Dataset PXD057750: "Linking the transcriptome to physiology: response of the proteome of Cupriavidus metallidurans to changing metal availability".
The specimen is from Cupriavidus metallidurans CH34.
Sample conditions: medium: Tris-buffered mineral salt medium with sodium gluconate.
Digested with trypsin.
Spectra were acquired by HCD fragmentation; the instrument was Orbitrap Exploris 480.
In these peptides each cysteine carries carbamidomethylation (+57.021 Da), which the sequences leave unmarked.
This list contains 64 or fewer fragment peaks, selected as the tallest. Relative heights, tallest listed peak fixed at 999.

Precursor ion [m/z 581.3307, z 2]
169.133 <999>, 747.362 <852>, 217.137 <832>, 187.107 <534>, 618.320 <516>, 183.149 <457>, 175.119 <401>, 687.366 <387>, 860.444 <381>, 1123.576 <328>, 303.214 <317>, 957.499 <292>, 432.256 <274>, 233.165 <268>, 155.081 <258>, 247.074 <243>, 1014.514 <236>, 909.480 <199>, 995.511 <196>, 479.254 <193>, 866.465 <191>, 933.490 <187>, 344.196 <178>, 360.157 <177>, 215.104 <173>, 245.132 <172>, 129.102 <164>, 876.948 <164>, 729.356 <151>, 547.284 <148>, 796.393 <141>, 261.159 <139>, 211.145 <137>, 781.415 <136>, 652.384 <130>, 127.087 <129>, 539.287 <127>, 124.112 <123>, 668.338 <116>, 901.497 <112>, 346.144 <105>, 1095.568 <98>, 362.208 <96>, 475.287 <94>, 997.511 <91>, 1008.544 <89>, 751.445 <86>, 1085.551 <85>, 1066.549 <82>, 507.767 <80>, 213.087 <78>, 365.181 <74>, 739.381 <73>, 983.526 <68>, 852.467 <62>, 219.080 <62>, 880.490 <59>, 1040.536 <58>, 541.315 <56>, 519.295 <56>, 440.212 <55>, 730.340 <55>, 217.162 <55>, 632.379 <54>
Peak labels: y8 at 901.497; b2 at 261.159; b3 at 362.208; b4 at 475.287; b6 at 687.366; y1-H2O at 129.102; b3-H2O at 344.196; a2 at 233.165
Candidates: {"IFTLPDVQTK": "strong"}
Modifications: none
Molecular formula: C54H88N12O16
Matched intensity: 11%
Bond coverage: 4 of 9
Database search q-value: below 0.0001
Source protein: Extra-cytoplasmic solute receptor protein (bug, Q1LG75)
Order not shown by the fragments: I1-F2, P5-D6, V7-K10
Further peaks fit a co-eluting peptide: IMDVLGRPIDEAGPIEADEKR/4 at m/z 581.80, with y1 at 175.119; b2 at 245.132; y2 at 303.214; b3 at 360.157; y3 at 432.256; y4 at 547.284; y5 at 618.320; y6 at 747.362; y7 at 860.444; y8 at 957.499; y9 at 1014.514; y10 at 1085.551